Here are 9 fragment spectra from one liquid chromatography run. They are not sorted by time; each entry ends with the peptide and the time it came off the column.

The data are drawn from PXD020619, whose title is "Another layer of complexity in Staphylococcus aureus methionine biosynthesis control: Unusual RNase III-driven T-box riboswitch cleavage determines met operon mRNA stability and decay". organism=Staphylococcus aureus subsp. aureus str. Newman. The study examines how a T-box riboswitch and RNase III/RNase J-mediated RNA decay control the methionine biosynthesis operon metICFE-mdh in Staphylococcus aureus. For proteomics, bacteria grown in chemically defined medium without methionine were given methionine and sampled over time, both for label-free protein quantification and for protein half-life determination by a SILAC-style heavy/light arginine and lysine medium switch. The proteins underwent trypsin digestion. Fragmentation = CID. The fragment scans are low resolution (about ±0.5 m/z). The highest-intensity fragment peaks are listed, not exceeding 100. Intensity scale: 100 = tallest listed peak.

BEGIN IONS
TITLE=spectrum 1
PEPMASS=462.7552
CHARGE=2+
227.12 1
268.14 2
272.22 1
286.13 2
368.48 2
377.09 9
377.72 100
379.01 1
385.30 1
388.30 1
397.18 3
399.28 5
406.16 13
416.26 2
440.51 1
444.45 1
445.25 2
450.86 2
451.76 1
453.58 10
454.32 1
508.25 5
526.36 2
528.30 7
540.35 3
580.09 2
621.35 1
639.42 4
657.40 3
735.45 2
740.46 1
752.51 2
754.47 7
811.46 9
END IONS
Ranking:
* LGPEEITR(+10) [0.99]
Assignments:
286.13 y2
377.72 y6++
397.18 b4
399.28 y3
406.16 y7++
453.58 precursor-H2O++
508.25 b5-H2O
528.30 y4
657.40 y5
754.47 y6
811.46 y7
Elution time: 49.1 minutes

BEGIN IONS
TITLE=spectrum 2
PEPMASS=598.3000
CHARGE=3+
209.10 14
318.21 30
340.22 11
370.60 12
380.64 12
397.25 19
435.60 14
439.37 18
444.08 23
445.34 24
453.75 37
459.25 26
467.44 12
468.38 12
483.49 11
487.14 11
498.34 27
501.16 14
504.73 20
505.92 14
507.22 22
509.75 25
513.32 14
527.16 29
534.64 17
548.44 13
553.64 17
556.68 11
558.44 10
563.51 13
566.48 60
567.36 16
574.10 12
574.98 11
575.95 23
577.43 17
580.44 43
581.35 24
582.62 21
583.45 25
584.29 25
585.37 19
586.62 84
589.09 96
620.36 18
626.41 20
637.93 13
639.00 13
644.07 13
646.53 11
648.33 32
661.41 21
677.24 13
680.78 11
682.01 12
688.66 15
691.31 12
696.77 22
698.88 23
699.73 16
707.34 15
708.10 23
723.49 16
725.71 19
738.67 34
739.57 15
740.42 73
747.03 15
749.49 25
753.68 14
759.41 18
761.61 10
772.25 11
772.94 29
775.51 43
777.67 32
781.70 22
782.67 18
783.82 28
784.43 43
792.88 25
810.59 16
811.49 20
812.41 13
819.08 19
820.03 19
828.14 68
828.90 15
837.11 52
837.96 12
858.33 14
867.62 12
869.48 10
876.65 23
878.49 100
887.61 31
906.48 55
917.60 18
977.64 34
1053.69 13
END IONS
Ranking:
* AHPELLNMFNQTNQK(+8) [0.99]
Assignments:
209.10 b2
397.25 y3
453.75 b8++
498.34 y4
509.75 y8++
584.29 b10++
626.41 y5
648.33 b11++
661.41 b6
698.88 b12++
740.42 y6
775.51 b7
792.88 y13++
887.61 y7
906.48 b8
Elution time: 81.4 minutes

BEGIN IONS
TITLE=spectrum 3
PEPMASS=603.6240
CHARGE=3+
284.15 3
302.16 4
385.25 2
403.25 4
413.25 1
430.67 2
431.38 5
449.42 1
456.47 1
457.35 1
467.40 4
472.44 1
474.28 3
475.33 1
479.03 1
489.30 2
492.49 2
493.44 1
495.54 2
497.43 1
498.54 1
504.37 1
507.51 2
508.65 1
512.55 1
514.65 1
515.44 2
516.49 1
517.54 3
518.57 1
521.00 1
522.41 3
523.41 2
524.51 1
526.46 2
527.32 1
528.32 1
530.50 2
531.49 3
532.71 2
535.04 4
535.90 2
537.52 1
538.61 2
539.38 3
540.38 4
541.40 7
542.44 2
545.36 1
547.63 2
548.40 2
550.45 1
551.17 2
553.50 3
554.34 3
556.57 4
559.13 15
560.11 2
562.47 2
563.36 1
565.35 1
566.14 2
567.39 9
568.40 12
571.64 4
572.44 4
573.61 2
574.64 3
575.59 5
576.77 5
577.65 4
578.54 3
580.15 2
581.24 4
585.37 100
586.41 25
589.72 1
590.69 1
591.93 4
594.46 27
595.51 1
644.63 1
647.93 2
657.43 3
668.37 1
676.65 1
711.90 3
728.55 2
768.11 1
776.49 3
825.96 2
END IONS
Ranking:
* ASVEQSK(+8)NDNAAETSNK(+8) [0.98]
Assignments:
585.37 b6-NH3
647.93 y12++
657.43 y6
711.90 y13++
776.49 y14++
825.96 y15++
Elution time: 16.6 minutes

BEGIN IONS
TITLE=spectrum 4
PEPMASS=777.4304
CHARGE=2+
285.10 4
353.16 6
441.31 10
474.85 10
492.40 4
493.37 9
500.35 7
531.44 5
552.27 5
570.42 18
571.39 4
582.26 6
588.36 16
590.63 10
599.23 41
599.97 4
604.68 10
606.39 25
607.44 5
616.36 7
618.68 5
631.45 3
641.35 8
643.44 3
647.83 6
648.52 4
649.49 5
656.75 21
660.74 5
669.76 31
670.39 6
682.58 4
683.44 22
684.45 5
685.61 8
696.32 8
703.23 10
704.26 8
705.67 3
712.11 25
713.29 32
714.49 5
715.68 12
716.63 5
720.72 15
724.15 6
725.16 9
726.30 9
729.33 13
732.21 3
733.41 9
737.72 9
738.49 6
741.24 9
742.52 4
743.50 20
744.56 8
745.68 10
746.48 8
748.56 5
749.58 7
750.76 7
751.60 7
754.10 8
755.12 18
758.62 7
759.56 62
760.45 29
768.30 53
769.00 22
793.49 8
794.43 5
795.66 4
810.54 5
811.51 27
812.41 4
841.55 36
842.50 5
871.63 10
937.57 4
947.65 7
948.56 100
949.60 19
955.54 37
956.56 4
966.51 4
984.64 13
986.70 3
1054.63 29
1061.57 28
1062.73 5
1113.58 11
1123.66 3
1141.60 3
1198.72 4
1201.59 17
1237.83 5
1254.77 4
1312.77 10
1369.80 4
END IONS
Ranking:
* IQDK(+8)IHQIEQQR(+10) [0.99]
Assignments:
441.31 y3
474.85 y7++
493.37 b4
531.44 y8++
552.27 y4-H2O
570.42 y4
571.39 y4 isotope
588.36 b5-H2O
599.23 y9++
606.39 b5
607.44 b5 isotope
683.44 y5
684.45 y5 isotope
712.11 y11-H2O++
743.50 b6
744.56 b6 isotope
768.30 precursor-H2O++
793.49 y6-H2O
811.51 y6
812.41 y6 isotope
871.63 b7
948.56 y7
949.60 y7 isotope
984.64 b8
1061.57 y8
1062.73 y8 isotope
1113.58 b9
1312.77 y10
1369.80 b11
Elution time: 31.7 minutes

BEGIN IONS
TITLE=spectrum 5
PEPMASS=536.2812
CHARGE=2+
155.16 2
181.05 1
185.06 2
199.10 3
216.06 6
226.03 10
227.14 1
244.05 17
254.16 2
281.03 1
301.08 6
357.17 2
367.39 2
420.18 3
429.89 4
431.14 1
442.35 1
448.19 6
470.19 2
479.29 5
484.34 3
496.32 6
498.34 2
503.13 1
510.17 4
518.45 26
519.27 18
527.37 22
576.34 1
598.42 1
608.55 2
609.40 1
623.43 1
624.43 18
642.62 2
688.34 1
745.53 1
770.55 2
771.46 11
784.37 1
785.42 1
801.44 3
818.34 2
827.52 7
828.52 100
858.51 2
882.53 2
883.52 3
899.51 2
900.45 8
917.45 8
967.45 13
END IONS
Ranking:
* NEGFQELVK(+8) [0.99]
Assignments:
155.16 y1
216.06 a2
226.03 b2-H2O
244.05 b2
254.16 y2
301.08 b3
420.18 a4
448.19 b4
496.32 y4
527.37 precursor-H2O++
624.43 y5
771.46 y6
801.44 b7-NH3
818.34 b7
828.52 y7
900.45 b8-NH3
917.45 b8
Elution time: 63.3 minutes

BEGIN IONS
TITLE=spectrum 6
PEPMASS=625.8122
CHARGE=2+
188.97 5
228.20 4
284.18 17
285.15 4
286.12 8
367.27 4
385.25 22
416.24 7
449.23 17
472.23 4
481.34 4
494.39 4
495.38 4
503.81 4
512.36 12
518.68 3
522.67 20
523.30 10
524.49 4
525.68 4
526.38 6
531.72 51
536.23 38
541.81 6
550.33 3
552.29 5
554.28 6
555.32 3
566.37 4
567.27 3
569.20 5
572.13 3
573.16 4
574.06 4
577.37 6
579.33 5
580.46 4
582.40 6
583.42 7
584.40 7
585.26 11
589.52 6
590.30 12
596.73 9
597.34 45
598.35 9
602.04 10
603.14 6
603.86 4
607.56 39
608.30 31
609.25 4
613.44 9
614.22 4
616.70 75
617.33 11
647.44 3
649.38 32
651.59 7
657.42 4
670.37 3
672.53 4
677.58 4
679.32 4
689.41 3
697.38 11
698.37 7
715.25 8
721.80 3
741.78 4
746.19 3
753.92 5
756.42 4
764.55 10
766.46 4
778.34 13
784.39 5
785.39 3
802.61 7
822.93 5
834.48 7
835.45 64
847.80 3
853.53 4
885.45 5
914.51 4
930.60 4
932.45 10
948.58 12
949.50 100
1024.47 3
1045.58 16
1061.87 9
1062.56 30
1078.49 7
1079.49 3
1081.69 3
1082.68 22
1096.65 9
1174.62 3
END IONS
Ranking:
* STINGEISYMK(+8) [0.99]
Assignments:
284.18 b3-H2O
286.12 y2
416.24 b4
449.23 y3
531.72 y9++
536.23 y4
585.26 b6-NH3
616.70 precursor-H2O++
649.38 y5
697.38 b7-H2O
778.34 y6
784.39 b8-H2O
835.45 y7
932.45 y8-NH3
949.50 y8
1045.58 y9-NH3
1062.56 y9
1078.49 b10-H2O
1096.65 b10
Elution time: 59.0 minutes

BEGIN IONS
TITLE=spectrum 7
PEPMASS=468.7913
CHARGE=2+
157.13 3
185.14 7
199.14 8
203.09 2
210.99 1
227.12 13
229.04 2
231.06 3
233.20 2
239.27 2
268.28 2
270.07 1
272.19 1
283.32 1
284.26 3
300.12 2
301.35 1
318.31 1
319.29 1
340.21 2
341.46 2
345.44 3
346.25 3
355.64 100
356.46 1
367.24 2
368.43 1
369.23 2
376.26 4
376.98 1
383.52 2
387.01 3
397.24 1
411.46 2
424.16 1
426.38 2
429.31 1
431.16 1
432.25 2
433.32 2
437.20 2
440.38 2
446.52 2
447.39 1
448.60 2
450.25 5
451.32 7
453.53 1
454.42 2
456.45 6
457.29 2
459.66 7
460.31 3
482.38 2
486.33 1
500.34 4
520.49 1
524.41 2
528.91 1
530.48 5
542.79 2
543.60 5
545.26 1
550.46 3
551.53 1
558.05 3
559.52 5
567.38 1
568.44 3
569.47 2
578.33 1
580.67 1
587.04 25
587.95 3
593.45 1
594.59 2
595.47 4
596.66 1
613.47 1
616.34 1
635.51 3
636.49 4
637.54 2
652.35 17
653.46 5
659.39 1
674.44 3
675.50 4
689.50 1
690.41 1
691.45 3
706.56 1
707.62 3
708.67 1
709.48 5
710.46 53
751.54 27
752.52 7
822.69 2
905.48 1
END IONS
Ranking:
* ILPILSDR(+10) [0.99]
Assignments:
185.14 y1
199.14 a2
227.12 b2
300.12 y2
355.64 y6++
369.23 y3-H2O
482.38 y4-H2O
500.34 y4
550.46 b5
551.53 b5 isotope
595.47 y5-H2O
596.66 y5-H2O isotope
710.46 y6
752.52 b7
Elution time: 80.0 minutes

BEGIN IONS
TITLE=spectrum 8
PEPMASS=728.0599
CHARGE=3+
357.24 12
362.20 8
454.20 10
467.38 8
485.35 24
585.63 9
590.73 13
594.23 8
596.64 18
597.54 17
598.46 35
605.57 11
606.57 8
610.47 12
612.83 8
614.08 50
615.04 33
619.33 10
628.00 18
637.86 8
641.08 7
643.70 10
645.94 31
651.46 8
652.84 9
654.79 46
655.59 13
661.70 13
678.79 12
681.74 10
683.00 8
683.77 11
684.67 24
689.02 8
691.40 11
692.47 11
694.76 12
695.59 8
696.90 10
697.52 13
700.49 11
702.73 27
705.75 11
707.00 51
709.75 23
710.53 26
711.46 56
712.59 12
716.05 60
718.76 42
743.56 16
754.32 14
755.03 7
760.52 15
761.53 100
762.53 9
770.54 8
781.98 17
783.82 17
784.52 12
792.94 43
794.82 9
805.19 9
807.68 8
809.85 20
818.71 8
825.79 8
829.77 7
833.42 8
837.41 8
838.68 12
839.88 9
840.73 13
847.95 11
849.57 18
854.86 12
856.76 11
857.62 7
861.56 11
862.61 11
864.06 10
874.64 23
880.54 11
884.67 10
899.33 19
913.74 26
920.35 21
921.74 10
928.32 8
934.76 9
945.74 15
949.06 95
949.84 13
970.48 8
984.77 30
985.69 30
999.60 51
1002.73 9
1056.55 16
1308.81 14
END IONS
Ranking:
* K(+8)LVDMNQIETGAIYIQATR(+10) [0.99]
Assignments:
357.24 y3
467.38 y4-H2O
485.35 y4
598.46 y5
619.33 b11++
645.94 b12-H2O++
654.79 b12++
692.47 b6-NH3
711.46 b13++
761.53 y6
762.53 y6 isotope
792.94 b14++
849.57 b15++
874.64 y7
913.74 b16++
945.74 y8
949.06 b17++
999.60 b18++
1002.73 y9
1308.81 b12
Elution time: 101.8 minutes

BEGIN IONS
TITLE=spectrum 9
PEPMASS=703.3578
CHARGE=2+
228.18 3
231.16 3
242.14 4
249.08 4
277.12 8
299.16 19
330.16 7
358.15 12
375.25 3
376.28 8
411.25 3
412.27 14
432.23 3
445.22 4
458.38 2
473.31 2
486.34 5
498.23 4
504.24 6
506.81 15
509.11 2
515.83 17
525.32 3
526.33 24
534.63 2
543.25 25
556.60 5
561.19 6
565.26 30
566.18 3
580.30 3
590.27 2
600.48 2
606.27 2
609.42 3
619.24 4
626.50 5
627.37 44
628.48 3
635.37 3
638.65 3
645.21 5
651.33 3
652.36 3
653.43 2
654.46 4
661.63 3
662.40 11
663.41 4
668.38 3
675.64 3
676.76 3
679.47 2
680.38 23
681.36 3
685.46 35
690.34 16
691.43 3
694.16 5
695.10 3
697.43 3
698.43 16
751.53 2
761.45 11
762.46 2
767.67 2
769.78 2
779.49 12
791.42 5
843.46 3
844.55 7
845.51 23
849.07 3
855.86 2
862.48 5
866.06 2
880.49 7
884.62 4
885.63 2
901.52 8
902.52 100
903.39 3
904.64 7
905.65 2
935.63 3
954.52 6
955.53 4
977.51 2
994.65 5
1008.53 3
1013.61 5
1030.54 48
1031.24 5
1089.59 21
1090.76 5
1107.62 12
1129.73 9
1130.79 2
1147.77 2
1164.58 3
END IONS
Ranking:
* EFVQGFATNIGGR(+10) [0.99]
Assignments:
242.14 y2
249.08 a2
277.12 b2
299.16 y3
358.15 b3-H2O
376.28 b3
412.27 y4
486.34 b4-H2O
504.24 b4
506.81 y10-H2O++
515.83 y10++
526.33 y5
543.25 b5-H2O
565.26 y11++
609.42 y6-H2O
627.37 y6
628.48 y6 isotope
680.38 y7-H2O or a6
690.34 b6-H2O
698.43 y7
761.45 b7-H2O
779.49 b7
845.51 y8
862.48 b8-H2O
880.49 b8
902.52 y9
903.39 y9 isotope
977.51 b9-NH3
994.65 b9
1030.54 y10
1089.59 b10-H2O
1090.76 b10-H2O isotope
1107.62 b10
1129.73 y11
1130.79 y11 isotope
1164.58 b11
Elution time: 86.4 minutes